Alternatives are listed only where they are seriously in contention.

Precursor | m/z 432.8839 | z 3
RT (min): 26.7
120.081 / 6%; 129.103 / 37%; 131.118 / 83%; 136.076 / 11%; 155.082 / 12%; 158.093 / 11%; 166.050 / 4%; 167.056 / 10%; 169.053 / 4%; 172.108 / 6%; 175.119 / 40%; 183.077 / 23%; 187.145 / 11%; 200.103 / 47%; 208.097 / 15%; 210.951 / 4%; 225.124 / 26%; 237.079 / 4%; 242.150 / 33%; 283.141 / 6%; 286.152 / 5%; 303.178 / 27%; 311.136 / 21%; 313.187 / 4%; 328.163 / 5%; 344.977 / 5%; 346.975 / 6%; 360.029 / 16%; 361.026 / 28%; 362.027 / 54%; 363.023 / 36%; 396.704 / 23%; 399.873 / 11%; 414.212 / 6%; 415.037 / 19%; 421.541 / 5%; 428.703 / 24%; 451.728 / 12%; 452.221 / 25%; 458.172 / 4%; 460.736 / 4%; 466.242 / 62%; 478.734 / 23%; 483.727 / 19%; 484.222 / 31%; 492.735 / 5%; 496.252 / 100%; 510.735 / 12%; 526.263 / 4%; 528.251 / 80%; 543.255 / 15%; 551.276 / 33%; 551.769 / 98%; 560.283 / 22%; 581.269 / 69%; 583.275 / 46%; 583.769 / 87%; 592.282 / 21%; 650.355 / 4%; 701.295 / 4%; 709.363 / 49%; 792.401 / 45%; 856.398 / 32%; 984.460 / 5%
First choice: LQAQM[+15.9949]KDYQR, confident
PTMs: oxidation on M5; Chemical formula: C54H89N17O18S; Calculated monoisotopic mass: 1295.6292 Da; Error: +0.5 ppm; Bonds covered: 9 of 9; From protein: Myosin-10 (MYH10, P35580); Residues: 1650-1659; Taxon: Homo sapiens; Neutral mass: 1295.630 Da
Peak labels: 136.076 = Imm-Y | 158.093 = y1-NH3 | 172.108 = internal QA-CO | 175.119 = y1 | 200.103 = internal QA | 225.124 = b2-NH3 | 242.150 = b2 | 286.152 = y2-NH3 | 303.178 = y2 | 313.187 = b3 | 328.163 = internal QAQ | 396.704 = y6-CH4SO²⁺ | 428.703 = y6²⁺ | 460.736 = y7-CH4SO²⁺ | 466.242 = y3 | 483.727 = y7-H2O²⁺ | 484.222 = y7-NH3²⁺ | 492.735 = y7²⁺ | 496.252 = y8-CH4SO²⁺ | 528.251 = y8²⁺ | 560.283 = y9-CH4SO²⁺ | 581.269 = y4 | 583.275 = y9-H2O²⁺ | 583.769 = y9-NH3²⁺ | 592.282 = y9²⁺ | 709.363 = y5 | 792.401 = y6-CH4SO | 856.398 = y6 | 984.460 = y7

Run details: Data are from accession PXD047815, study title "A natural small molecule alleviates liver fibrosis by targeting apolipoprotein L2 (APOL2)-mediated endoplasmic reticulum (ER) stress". Origin (species): Homo sapiens. Experimental condition: strain: LX-2; material: cell lysate; treatment: TGF-β1. Cleaved with trypsin. Instrument and fragmentation method: Q Exactive, HCD.